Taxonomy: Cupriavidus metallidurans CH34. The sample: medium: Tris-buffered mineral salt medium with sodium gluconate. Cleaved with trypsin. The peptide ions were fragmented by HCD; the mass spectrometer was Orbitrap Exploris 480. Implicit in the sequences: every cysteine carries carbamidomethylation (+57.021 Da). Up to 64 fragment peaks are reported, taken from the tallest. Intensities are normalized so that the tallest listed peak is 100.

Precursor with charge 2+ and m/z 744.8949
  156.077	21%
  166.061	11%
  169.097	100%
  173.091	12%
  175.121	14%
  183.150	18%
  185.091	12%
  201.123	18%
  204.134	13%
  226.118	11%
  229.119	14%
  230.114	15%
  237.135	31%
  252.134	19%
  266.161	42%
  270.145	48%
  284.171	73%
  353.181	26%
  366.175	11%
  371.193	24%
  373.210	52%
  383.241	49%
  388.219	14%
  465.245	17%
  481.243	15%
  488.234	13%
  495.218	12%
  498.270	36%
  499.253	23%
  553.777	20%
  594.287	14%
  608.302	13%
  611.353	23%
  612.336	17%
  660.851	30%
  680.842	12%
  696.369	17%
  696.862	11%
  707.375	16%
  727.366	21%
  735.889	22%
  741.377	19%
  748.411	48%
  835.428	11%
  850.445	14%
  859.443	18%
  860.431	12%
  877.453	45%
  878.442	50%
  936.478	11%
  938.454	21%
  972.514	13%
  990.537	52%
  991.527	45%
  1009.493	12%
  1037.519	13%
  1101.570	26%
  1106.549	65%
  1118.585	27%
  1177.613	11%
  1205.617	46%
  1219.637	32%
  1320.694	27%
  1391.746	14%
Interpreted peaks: 284.171 -> y2, 383.241 -> y3, 498.270 -> y4, 611.353 -> y5, 748.411 -> y6, 877.453 -> y7, 990.537 -> y8, 1118.585 -> y9, 1219.637 -> y10, 1320.694 -> y11, 660.851 -> y11 2+, 696.369 -> y12 2+, 169.097 -> b2, 270.145 -> b3, 371.193 -> b4, 499.253 -> b5, 612.336 -> b6, 741.377 -> b7, 878.442 -> b8, 991.527 -> b9, 1106.549 -> b10, 553.777 -> b10 2+, 1205.617 -> b11, 266.161 -> y2-H2O, 859.443 -> y7-H2O, 1101.570 -> y9-NH3, 252.134 -> b3-H2O, 353.181 -> b4-H2O, 481.243 -> b5-H2O, 860.431 -> b8-H2O, 850.445 -> a8, 735.889 -> precursor-H2O 2+, 173.091 -> internal AT, 201.123 -> internal ID-CO, 229.119 -> internal ID, 230.114 -> internal TQ, 237.135 -> internal VH, 366.175 -> internal HID, 465.245 -> internal HIDV, 495.218 -> internal EHID
Candidate sequences:
#1 PATTQLEHIDVHK, 99%
Elemental formula: C65H105N19O21
Monoisotopic mass: 1487.7732 Da
Precursor mass error: +1.3 ppm
Share of listed intensity explained: 77%
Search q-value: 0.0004
Termini: one end was not made by the enzyme
Order taken from the database: H12-K13